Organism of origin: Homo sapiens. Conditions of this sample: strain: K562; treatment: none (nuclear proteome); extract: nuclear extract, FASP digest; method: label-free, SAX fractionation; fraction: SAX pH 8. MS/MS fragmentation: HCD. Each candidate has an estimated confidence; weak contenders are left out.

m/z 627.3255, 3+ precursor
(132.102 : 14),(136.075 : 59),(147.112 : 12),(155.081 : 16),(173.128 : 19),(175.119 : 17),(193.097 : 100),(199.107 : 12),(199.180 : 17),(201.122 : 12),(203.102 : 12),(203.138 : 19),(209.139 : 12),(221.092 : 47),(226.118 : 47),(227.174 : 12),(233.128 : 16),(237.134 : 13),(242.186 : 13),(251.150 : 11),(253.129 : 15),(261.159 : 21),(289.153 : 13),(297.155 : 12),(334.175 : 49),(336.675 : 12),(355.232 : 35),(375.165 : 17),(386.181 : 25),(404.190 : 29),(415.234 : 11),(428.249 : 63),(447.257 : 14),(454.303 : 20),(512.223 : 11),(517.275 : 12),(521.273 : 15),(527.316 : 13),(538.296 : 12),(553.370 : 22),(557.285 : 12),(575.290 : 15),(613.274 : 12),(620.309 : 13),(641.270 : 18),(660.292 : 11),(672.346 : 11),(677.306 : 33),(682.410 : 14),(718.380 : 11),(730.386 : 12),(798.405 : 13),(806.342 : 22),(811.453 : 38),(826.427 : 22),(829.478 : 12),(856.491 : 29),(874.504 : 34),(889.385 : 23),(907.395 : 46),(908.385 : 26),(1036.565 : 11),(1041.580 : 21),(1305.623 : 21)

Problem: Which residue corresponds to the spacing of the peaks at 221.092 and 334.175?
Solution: The spacing comes out at 113.083. That corresponds to leucine or isoleucine (L/I), residue mass 113.084.

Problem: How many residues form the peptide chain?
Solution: The peptide has 16 residues.

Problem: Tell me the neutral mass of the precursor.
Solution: Evaluating 3 × (m/z − 1.00728) gives 1878.955 Da.

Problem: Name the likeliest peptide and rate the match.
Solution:
  GYLIKPTTVTEC(+57.02)LHTF [99%]

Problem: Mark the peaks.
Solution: 404.19 y3; 517.28 y4; 677.31 y5; 806.34 y6; 907.40 y7; 1305.62 y11; 221.09 b2; 334.18 b3; 447.26 b4; 874.50 b8; 386.18 y3-H2O; 889.39 y7-H2O; 856.49 b8-H2O; 730.39 b13-NH3^2; 798.41 b14-H2O^2; 193.10 a2; 173.13 TV-CO internal; 199.11 PT internal; 199.18 LI-CO internal; 201.12 TV internal; 203.10 TT internal; 227.17 LI internal; 242.19 IK internal; 251.15 LH internal; 428.25 KPTT internal; 512.22 C(+57.02)LHT internal; 136.08 Y immonium

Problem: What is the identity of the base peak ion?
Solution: m/z 193.097 represents a2, namely the first 2 residues (GY), charge 1+, minus CO.

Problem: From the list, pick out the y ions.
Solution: y3, y4, y5, y6, y7 and y11.

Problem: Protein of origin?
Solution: Polycomb group RING finger protein 5 (PCGF5, Q86SE9), residues 23 to 38.